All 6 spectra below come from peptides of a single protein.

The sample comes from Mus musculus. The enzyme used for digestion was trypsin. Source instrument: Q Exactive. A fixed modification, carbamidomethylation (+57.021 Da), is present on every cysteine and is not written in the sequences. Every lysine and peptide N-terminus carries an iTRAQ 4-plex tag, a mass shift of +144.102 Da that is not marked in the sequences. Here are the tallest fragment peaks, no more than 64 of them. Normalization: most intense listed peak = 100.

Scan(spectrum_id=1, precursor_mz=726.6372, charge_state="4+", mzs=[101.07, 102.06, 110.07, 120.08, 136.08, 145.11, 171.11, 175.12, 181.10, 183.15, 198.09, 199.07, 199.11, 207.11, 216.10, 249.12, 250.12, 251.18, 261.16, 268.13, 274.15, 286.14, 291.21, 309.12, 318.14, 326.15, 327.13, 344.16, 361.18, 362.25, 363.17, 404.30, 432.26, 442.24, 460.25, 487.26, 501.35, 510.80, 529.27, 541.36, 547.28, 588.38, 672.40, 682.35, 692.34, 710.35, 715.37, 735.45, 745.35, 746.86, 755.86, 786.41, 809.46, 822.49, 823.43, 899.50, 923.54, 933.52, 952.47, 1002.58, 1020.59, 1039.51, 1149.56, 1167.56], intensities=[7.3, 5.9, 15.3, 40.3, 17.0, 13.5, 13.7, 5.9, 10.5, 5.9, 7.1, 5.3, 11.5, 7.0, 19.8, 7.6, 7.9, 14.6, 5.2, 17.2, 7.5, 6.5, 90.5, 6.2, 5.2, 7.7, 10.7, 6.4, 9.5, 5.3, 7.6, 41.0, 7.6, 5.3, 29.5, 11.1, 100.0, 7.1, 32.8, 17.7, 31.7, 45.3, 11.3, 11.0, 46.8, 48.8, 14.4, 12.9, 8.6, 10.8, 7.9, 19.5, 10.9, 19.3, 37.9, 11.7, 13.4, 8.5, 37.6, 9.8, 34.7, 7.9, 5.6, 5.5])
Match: ESVSYLESQQNTFLIPTSFSPLK (99%)
Marked peaks: 291.21 y1, 404.30 y2, 501.35 y3, 251.18 y3 2+, 588.38 y4, 735.45 y5, 822.49 y6, 923.54 y7, 1020.59 y8, 510.80 y8 2+, 274.15 b1, 361.18 b2, 460.25 b3, 547.28 b4, 710.35 b5, 823.43 b6, 952.47 b7, 1039.51 b8, 1167.56 b9, 1002.58 y8-H2O, 442.24 b3-H2O, 529.27 b4-H2O, 692.34 b5-H2O, 1149.56 b9-H2O, 432.26 a3, 682.35 a5, 171.11 internal PT-CO, 181.10 internal PT-H2O, 198.09 internal SQ-H2O, 199.11 internal PT, 216.10 internal SQ, 249.12 internal TF, 261.16 internal FL, 268.13 internal PTS-H2O, 286.14 internal PTS, 326.15 internal SQQ-H2O, 344.16 internal SQQ, 363.17 internal NTF, 101.07 Imm-Q, 102.06 Imm-E, 120.08 Imm-F, 136.08 Imm-Y, 145.11 intact tag

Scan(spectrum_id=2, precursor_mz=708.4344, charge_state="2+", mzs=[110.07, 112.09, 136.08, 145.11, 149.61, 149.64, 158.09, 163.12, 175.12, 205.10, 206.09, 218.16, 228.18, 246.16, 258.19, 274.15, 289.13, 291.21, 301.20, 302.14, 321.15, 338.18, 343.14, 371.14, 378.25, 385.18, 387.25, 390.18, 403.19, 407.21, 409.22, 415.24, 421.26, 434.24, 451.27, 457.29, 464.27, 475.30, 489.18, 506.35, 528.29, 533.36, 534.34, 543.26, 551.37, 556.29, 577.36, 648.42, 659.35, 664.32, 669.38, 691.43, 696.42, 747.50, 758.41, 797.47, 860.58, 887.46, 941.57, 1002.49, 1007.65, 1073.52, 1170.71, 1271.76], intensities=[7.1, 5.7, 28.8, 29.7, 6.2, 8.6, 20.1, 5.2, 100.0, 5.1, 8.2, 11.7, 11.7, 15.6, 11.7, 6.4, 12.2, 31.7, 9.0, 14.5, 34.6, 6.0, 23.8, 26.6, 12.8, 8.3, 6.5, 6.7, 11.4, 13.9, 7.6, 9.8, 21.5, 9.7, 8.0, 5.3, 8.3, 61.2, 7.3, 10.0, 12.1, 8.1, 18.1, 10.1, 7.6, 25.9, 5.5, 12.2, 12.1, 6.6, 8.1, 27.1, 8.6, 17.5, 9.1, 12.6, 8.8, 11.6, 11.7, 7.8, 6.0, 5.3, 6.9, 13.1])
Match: TYFLKPSK (99%)
Marked peaks: 291.21 y1, 378.25 y2, 475.30 y3, 747.50 y4, 860.58 y5, 1007.65 y6, 1170.71 y7, 246.16 b1, 409.22 b2, 556.29 b3, 669.38 b4, 941.57 b5, 457.29 y3-H2O, 218.16 a1, 528.29 a3, 533.36 internal FLK, 696.42 internal YFLK, 136.08 Imm-Y, 145.11 intact tag

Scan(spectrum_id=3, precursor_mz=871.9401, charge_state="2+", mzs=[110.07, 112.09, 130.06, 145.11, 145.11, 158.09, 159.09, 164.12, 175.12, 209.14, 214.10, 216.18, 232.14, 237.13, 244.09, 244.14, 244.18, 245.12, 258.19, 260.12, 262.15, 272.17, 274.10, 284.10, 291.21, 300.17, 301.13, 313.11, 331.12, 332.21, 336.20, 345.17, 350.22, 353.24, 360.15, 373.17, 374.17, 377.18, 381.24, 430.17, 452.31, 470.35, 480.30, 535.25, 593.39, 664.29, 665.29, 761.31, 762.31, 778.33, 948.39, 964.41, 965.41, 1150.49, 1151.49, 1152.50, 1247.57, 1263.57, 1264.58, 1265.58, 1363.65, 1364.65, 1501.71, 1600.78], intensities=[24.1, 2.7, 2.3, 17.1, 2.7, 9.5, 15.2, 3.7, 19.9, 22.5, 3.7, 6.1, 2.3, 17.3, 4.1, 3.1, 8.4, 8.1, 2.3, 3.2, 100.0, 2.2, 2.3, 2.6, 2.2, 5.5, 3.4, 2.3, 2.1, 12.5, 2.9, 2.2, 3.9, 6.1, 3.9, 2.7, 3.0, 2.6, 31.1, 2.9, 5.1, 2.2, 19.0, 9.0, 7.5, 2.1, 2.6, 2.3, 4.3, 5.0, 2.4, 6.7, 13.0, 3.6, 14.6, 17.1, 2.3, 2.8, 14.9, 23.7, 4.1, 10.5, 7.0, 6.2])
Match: VHVLWWNESADSR (99%)
Marked peaks: 175.12 y1, 262.15 y2, 377.18 y3, 535.25 y5, 664.29 y6, 778.33 y7, 964.41 y8, 1150.49 y9, 1263.57 y10, 244.18 b1, 381.24 b2, 480.30 b3, 593.39 b4, 158.09 y1-NH3, 244.14 y2-H2O, 245.12 y2-NH3, 360.15 y3-NH3, 761.31 y7-NH3, 216.18 a1, 353.24 a2, 452.31 a3, 209.14 internal HV-CO, 237.13 internal HV, 244.09 internal NE, 272.17 internal LW-CO, 274.10 internal SAD, 300.17 internal LW, 301.13 internal WN, 313.11 internal NES-H2O, 331.12 internal NES, 345.17 internal WW-CO, 350.22 internal HVL, 373.17 internal WW, 430.17 internal WNE, 110.07 Imm-H, 112.09 Imm-R-NH3, 159.09 Imm-W, 145.11 intact tag

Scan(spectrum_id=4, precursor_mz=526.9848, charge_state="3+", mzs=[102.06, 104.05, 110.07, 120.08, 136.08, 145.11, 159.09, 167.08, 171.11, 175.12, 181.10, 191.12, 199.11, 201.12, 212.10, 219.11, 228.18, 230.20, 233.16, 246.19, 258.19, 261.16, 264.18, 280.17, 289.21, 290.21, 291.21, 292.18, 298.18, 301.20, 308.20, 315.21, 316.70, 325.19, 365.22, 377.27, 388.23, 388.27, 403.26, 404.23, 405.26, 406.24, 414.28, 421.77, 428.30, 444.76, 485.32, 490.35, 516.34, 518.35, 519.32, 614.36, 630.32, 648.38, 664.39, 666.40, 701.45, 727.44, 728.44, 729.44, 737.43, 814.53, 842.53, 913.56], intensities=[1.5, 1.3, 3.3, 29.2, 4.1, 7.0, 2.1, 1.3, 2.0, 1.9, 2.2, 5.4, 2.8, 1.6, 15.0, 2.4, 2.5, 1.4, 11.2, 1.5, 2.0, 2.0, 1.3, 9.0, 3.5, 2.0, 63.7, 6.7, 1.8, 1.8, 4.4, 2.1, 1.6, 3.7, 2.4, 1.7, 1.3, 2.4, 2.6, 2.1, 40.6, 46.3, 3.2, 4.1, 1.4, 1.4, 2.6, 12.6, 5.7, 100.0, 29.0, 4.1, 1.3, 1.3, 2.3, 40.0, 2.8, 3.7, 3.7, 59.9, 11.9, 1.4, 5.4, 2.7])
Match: FLIPNLAFIDK (99%)
Marked peaks: 291.21 y1, 406.24 y2, 519.32 y3, 666.40 y4, 737.43 y5, 292.18 b1, 405.26 b2, 518.35 b3, 729.44 b5, 842.53 b6, 913.56 b7, 388.23 y2-H2O, 648.38 y4-H2O, 325.19 y4-NH3 2+, 264.18 a1, 377.27 a2, 490.35 a3, 701.45 a5, 814.53 a6, 191.12 internal AF-CO, 212.10 internal PN, 219.11 internal AF, 233.16 internal FI-CO, 261.16 internal FI, 120.08 Imm-F, 145.11 intact tag

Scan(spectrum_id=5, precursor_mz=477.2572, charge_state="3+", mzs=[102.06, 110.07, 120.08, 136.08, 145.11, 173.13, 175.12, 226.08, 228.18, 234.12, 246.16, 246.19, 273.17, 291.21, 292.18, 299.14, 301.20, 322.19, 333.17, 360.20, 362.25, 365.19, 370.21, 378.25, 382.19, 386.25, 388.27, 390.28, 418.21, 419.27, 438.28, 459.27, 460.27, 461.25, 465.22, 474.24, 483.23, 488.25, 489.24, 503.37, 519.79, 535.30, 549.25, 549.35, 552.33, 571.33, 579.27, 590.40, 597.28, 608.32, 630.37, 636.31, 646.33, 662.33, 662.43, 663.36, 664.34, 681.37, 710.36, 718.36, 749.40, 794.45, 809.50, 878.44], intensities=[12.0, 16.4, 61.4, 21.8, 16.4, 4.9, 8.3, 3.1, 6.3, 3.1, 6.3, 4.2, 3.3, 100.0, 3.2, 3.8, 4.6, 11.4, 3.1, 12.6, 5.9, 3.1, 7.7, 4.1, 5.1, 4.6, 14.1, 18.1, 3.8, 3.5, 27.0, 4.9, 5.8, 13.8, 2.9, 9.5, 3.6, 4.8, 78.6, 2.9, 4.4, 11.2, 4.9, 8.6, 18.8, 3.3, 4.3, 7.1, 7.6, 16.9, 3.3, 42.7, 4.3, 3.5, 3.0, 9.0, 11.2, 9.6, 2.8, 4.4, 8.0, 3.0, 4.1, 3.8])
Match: TNEFLENFK (99%)
Marked peaks: 291.21 y1, 438.28 y2, 552.33 y3, 681.37 y4, 794.45 y5, 246.16 b1, 360.20 b2, 489.24 b3, 636.31 b4, 749.40 b5, 878.44 b6, 535.30 y3-NH3, 663.36 y4-H2O, 664.34 y4-NH3, 461.25 a3, 608.32 a4, 102.06 Imm-E, 120.08 Imm-F, 145.11 intact tag

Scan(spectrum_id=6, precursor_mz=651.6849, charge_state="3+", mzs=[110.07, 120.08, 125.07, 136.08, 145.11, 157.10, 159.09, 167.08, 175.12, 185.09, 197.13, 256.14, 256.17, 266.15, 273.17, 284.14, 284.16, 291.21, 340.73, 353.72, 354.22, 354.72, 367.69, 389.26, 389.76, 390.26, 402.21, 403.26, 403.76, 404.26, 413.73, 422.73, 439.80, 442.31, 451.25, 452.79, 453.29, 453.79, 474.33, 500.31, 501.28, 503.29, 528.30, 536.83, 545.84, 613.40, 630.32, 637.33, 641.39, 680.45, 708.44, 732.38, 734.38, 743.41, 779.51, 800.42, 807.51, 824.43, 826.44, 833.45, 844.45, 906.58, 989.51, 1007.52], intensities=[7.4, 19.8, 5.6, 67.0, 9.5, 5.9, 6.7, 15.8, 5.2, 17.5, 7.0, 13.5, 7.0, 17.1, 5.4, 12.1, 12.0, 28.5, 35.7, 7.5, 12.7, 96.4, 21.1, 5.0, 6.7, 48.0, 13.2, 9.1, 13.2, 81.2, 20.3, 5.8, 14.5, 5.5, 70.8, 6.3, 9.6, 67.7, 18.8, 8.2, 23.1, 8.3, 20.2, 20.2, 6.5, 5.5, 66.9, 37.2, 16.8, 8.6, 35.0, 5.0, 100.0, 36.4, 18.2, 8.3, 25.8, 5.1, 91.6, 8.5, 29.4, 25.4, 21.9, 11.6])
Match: QEVEITYLVPWCK (99%)
Marked peaks: 291.21 y1, 451.25 y2, 637.33 y3, 734.38 y4, 367.69 y4 2+, 833.45 y5, 273.17 b1, 402.21 b2, 501.28 b3, 630.32 b4, 743.41 b5, 844.45 b6, 1007.52 b7, 826.44 b6-H2O, 989.51 b7-H2O, 197.13 internal VP, 256.14 internal PW-CO, 284.14 internal PW, 136.08 Imm-Y, 159.09 Imm-W, 145.11 intact tag

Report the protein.
Protein NipSnap homolog 3B (Nipsnap3b, Q9CQE1).

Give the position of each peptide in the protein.
TYFLKPSK (41-48), TNEFLENFK (49-57), FLIPNLAFIDK (113-123), QEVEITYLVPWCK (124-136), VHVLWWNESADSR (194-206), ESVSYLESQQNTFLIPTSFSPLK (225-247).

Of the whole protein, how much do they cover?
77 of 247 residues (31%).